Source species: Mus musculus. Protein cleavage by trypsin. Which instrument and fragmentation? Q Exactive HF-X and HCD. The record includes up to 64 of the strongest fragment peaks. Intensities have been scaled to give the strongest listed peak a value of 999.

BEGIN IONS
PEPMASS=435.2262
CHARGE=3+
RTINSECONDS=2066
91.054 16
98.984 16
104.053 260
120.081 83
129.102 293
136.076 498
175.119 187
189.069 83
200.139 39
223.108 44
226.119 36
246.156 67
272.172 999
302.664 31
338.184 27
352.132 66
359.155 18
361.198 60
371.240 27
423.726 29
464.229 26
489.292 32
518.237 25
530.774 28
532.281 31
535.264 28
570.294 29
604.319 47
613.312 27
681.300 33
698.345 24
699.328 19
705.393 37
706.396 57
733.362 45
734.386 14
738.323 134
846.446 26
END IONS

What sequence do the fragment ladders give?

The precursor at m/z 435.2262, charge 3+, has a neutral mass of 1302.657 Da.

y ions: C-terminus first, starting mass water plus a proton (19.018):
y1 175.119: +156.101 = R
y2 361.198: +186.079 = W
y3 489.292: +128.094 = K
y4 604.319: +115.027 = D
y5 733.362: +129.043 = E
y6 846.446: +113.084 = L/I
From the last y ion to the whole peptide (MH+): 457.22 = an unread stretch

Partial sequence: [gap 457.22]LEDKWR. Leu and Ile weigh the same, so both are written L.

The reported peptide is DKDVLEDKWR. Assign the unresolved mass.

DKDV accounts for the 457.22 gap (calc. 457.217).
Total: 1302.657 Da calculated, 1302.657 Da from the precursor.

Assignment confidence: confident, 99%
Annotated peaks: {"y1": 175.119, "b2-H2O": 226.119, "y4 2+": 302.664, "b3": 359.155, "y2": 361.198, "y6 2+": 423.726, "y3": 489.292, "y8 2+": 530.774, "y4": 604.319, "y5": 733.362, "y6": 846.446}
Probably mixed in: MGYMDPR, charge 2, m/z 435.19; its peaks: b2 189.069, y2 272.172, b3 352.132, y4 518.237, y5 681.300, y6 738.323